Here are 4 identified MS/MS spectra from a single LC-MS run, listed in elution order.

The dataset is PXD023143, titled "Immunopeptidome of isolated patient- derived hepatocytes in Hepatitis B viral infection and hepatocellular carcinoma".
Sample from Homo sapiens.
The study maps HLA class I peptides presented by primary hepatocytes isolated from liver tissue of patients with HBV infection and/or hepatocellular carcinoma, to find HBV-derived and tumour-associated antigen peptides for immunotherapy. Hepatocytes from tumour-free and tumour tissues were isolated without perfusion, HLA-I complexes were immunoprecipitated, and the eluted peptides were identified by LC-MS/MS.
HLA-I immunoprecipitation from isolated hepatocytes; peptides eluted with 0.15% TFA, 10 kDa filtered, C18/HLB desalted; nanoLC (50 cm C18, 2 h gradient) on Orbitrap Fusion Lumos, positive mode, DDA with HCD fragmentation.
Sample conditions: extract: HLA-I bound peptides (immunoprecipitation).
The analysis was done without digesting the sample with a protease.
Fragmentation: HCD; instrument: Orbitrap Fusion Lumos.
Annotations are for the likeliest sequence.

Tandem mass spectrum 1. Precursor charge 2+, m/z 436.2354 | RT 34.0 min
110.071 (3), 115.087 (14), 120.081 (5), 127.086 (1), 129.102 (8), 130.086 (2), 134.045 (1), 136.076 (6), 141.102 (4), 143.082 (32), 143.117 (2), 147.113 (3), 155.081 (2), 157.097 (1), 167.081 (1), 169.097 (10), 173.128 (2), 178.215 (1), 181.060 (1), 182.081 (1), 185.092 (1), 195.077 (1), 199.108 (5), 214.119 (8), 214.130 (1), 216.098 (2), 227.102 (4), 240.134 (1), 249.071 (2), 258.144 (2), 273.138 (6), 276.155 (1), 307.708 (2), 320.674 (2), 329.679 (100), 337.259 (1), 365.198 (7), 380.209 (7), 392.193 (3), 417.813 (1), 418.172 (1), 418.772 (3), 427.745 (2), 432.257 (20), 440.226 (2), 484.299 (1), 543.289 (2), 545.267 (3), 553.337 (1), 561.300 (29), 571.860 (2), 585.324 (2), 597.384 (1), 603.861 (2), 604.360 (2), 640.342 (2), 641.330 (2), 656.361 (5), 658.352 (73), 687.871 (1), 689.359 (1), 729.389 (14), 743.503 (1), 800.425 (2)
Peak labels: [(147.113, "y(1)"), (658.352, "y(8)"), (329.679, "y(8)++"), (729.389, "y(9)"), (365.198, "y(9)++"), (800.425, "y(10)"), (143.082, "b(2)"), (214.119, "b(3)"), (129.102, "y(1)-H2O"), (130.086, "y(1)-NH3"), (640.342, "y(8)-H2O"), (641.330, "y(8)-NH3"), (320.674, "y(8)-H2O++"), (115.087, "a(2)"), (127.086, "internal-GP-CO"), (155.081, "internal-GP"), (216.098, "internal-AGS")]
Peptide candidates:
#1 AAAAAAGSGPK (confidence 0.85)
#2 other (confidence 0.15)
Theoretical neutral mass: 870.4559 Da
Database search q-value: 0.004
Observed mass: 870.456 Da

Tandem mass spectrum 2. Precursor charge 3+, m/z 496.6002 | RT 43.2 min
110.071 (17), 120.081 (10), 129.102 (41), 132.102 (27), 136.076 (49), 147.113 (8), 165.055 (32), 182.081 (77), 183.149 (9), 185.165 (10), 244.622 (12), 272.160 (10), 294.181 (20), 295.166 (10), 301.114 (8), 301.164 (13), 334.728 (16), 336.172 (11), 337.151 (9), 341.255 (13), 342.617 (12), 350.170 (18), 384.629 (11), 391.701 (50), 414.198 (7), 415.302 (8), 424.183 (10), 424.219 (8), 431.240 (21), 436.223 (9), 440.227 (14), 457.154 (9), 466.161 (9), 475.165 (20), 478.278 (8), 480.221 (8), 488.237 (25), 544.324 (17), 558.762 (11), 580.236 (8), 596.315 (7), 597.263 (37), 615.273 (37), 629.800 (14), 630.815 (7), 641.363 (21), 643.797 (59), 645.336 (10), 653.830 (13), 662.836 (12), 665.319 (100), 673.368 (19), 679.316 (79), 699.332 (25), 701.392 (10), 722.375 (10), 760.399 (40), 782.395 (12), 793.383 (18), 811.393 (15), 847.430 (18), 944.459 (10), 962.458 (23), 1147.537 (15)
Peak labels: [(147.113, "y(1)"), (294.181, "y(2)"), (431.240, "y(3)"), (544.324, "y(4)"), (673.368, "y(5)"), (760.399, "y(6)"), (847.430, "y(7)"), (424.219, "y(7)++"), (962.458, "y(8)"), (1147.537, "y(10)"), (630.815, "y(11)++"), (341.255, "b(3)"), (641.363, "b(6)"), (129.102, "y(1)-H2O"), (662.836, "b(12)-NH3++"), (301.114, "internal-GQD"), (414.198, "internal-IGQD"), (110.071, "imm. H"), (120.081, "imm. F")]
Peptide candidates:
#1 KVIGQDSSEIHFK (confidence 0.99)
Theoretical neutral mass: 1486.7780 Da
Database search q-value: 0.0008
Observed mass: 1486.779 Da

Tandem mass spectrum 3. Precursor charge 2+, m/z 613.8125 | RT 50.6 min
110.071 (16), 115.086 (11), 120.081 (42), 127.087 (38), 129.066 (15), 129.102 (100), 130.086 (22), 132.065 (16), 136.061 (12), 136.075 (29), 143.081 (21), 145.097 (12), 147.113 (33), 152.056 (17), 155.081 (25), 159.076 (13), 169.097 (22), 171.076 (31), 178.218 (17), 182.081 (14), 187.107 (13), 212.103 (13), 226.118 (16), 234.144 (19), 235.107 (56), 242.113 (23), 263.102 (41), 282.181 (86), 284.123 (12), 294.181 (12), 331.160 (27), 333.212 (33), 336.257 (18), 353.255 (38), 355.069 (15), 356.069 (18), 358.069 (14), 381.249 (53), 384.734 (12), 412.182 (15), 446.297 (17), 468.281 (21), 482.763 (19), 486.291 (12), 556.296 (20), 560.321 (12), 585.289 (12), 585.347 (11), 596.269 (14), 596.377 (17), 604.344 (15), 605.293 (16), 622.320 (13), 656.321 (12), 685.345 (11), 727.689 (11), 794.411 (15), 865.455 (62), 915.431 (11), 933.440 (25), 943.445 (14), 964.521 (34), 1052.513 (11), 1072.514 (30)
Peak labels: [(147.113, "y(1)"), (294.181, "y(2)"), (794.411, "y(7)"), (865.455, "y(8)"), (964.521, "y(9)"), (482.763, "y(9)++"), (556.296, "y(10)++"), (263.102, "b(2)"), (933.440, "b(9)"), (129.102, "y(1)-H2O"), (130.086, "y(1)-NH3"), (915.431, "b(9)-H2O"), (235.107, "a(2)"), (605.293, "parent-NH3++"), (120.081, "imm. F")]
Peptide candidates:
#1 DFVADRAGTFK (confidence 0.99)
Theoretical neutral mass: 1225.6091 Da
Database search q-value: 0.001
Observed mass: 1225.610 Da

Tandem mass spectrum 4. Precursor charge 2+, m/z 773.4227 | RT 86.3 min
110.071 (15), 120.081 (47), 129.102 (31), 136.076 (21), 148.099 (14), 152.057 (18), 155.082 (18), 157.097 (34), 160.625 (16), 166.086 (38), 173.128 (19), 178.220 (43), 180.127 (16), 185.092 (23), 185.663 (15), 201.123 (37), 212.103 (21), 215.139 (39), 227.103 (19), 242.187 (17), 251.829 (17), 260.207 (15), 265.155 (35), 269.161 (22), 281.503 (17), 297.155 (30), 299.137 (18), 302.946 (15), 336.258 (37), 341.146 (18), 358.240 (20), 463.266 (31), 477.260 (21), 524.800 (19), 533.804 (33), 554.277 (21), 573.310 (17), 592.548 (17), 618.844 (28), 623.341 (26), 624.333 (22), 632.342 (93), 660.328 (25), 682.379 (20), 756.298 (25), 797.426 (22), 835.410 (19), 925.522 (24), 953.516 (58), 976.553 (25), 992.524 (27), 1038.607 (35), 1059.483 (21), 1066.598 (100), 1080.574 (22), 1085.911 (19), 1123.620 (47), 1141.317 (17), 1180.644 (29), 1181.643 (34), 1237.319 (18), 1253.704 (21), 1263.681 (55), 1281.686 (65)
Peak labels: [(166.086, "y(1)"), (265.155, "y(2)"), (976.553, "y(9)"), (185.092, "b(2)"), (299.137, "b(3)"), (953.516, "b(9)"), (477.260, "b(9)++"), (1066.598, "b(10)"), (533.804, "b(10)++"), (1123.620, "b(11)"), (1180.644, "b(12)"), (1281.686, "b(13)"), (524.800, "b(10)-H2O++"), (1263.681, "b(13)-H2O"), (632.342, "b(13)-H2O++"), (157.097, "a(2)"), (925.522, "a(9)"), (1038.607, "a(10)"), (173.128, "internal-TV-CO"), (201.123, "internal-TV"), (212.103, "internal-PN"), (215.139, "internal-TI"), (120.081, "imm. F"), (1181.643, "b(12) 13C")]
Peptide candidates:
#1 SPNGTIRNILGGTVF (confidence 0.99)
Theoretical neutral mass: 1544.8311 Da
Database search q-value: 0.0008
Observed mass: 1544.831 Da